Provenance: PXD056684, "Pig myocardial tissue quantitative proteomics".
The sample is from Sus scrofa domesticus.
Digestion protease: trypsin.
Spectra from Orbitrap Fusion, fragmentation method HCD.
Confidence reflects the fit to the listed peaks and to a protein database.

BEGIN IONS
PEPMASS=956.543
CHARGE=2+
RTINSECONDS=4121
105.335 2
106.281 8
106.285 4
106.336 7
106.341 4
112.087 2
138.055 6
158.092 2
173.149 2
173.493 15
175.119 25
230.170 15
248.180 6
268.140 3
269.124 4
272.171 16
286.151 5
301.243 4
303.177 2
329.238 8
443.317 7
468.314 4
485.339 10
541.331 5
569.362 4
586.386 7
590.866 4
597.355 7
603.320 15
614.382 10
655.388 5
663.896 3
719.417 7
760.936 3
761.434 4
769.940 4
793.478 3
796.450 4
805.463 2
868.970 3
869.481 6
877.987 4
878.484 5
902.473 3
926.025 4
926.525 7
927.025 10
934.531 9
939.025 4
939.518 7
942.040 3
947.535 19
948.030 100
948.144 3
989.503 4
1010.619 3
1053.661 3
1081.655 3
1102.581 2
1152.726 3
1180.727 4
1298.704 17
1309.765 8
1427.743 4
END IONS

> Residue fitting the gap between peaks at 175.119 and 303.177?
That is a gap of 128.058, so it matches glutamine (Q) (residue mass 128.059).

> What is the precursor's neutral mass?
1911.071 Da [(m/z − 1.00728) × 2].

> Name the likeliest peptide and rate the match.
* (tmt)-VREPVISAVEQTAQR (0.99)

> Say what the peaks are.
112.087 [R-NH3 immonium], 158.092 [y1-NH3], 175.119 [y1], 230.170 [whole tag], 286.151 [y2-NH3], 301.243 [a1], 303.177 [y2], 329.238 [b1], 468.314 [b2-NH3], 485.339 [b2], 541.331 [b8^2], 586.386 [a3], 590.866 [b9^2], 597.355 [b3-NH3], 603.320 [y5], 614.382 [b3], 655.388 [b10^2], 719.417 [b11^2], 760.936 [b12-H2O^2], 761.434 [b12-NH3^2], 769.940 [b12^2], 793.478 [b5-NH3], 796.450 [b13-H2O^2], 805.463 [b13^2], 869.481 [b14^2], 902.473 [y8], 947.535 [precursor-H2O^2], 948.030 [precursor-NH3^2], 989.503 [y9], 1010.619 [b7], 1053.661 [a8], 1081.655 [b8], 1102.581 [y10], 1152.726 [a9], 1180.727 [b9], 1298.704 [y12], 1309.765 [b10], 1427.743 [y13]

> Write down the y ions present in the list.
y1, y2, y5, y8, y9, y10, y12 and y13.